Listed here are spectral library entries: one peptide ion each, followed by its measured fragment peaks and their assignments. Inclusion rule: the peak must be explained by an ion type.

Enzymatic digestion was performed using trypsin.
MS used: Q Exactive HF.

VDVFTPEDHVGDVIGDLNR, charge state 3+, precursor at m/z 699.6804
<peaks>
175.12: 12 <y(1)+>
187.11: 22 <a(2)+>
215.10: 48 <b(2)+>
219.15: 14 <internal-VF-CO>
221.13: 11 <internal-FT-CO>
247.14: 9 <internal-VF>
249.12: 12 <internal-FT>
289.16: 8 <y(2)+>
314.17: 29 <b(3)+>
342.13: 10 <internal-PED>
362.17: 8 <internal-DVF>
402.25: 30 <y(3)+>
463.22: 9 <internal-DVFT>
479.19: 15 <internal-PEDH>
574.29: 40 <y(5)+>
578.25: 14 <internal-PEDHV>
597.81: 13 <y(11)++>
655.33: 11 <y(12)++>
687.38: 28 <y(6)+>
759.37: 11 <y(14)-H2O++>
768.38: 100 <y(14)++>
786.45: 32 <y(7)+>
809.89: 8 <y(15)-H2O++>
810.39: 11 <y(15)-NH3++>
818.90: 39 <y(15)++>
883.43: 17 <y(16)-H2O++>
892.43: 28 <y(16)++>
941.98: 13 <y(17)++>
958.49: 98 <y(9)+>
999.47: 11 <y(18)++>
1057.56: 32 <y(10)+>
1194.62: 16 <y(11)+>
1309.64: 8 <y(12)+>
</peaks>
How sure: firm

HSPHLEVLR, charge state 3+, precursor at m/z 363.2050
<peaks>
84.05: 8 <E-H2O immonium>
86.10: 94 <L/I immonium>
110.07: 100 <H immonium>
158.09: 11 <y(1)-NH3+>
175.12: 41 <y(1)+>
225.10: 15 <b(2)+>
230.11: 30 <b(4)++>
271.18: 8 <y(2)-NH3+>
286.65: 6 <b(5)++>
288.20: 8 <y(2)+>
304.14: 7 <b(3)-H2O+>
322.15: 7 <b(3)+>
357.20: 7 <p-H2O+++>
383.73: 29 <y(6)++>
387.27: 34 <y(3)+>
431.21: 8 <a(4)+>
432.26: 9 <y(7)++>
441.20: 12 <b(4)-H2O+>
459.21: 33 <b(4)+>
498.30: 9 <y(4)-H2O+>
516.31: 66 <y(4)+>
629.40: 44 <y(5)+>
</peaks>
How sure: firm